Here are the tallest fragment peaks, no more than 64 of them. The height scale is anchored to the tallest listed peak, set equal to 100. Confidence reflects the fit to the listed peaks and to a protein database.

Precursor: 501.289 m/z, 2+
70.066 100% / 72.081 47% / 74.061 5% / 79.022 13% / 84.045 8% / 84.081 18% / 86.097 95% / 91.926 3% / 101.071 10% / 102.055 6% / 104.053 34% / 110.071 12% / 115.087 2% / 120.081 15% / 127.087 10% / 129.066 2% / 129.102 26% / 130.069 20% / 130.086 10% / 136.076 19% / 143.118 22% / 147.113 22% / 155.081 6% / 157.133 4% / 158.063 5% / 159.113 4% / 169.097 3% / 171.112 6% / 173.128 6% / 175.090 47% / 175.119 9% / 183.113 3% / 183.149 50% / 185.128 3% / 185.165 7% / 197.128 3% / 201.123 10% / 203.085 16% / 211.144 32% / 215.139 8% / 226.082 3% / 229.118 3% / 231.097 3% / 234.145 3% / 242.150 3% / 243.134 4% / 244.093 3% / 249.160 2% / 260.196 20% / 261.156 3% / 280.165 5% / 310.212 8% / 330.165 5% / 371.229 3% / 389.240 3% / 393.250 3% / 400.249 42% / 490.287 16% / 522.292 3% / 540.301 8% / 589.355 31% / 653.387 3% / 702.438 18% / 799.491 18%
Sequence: MAPLVTELK
ID confidence: firm
Molecular formula: C45H80N10O13S | Explained intensity: 78% | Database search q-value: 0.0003 | Protein match: UDP-N-acetylglucosamine 2-epimerase (non-hydrolyzing) (Cthe_2601, A3DIM2) | Protein positions: 19-27 | Species: Acetivibrio thermocellus
Assignments: 147.113: y1; 260.196: y2; 389.240: y3; 490.287: y4; 589.355: y5; 702.438: y6; 799.491: y7; 400.249: y7++; 203.085: b2; 129.102: y1-H2O; 130.086: y1-NH3; 371.229: y3-H2O; 175.090: a2; 169.097: int. AP; 173.128: int. VT-CO; 183.113: int. VT-H2O; 183.149: int. PL-CO; 201.123: int. VT; 211.144: int. PL; 215.139: int. EL-CO; 231.097: int. TE; 243.134: int. EL; 310.212: int. PLV; 330.165: int. VTE; 540.301: int. PLVTE; 653.387: int. PLVTEL; 70.066: Imm-P; 72.081: Imm-V; 74.061: Imm-T; 84.045: Imm-E-H2O; 84.081: Imm-K-NH3; 86.097: Imm-L/I; 102.055: Imm-E; 104.053: Imm-M

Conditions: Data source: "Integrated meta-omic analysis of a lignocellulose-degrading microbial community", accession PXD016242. Experimental condition: organism: SEM1b microbial consortium (Ruminiclostridium thermocellum, Coprothermobacter proteolyticus, Methanothermobacter thermautotrophicus and others); material: cells from culture; medium: spruce cellulose medium; time: 13 h. The proteins underwent trypsin digestion. MS instrument: Q Exactive | fragmentation: HCD.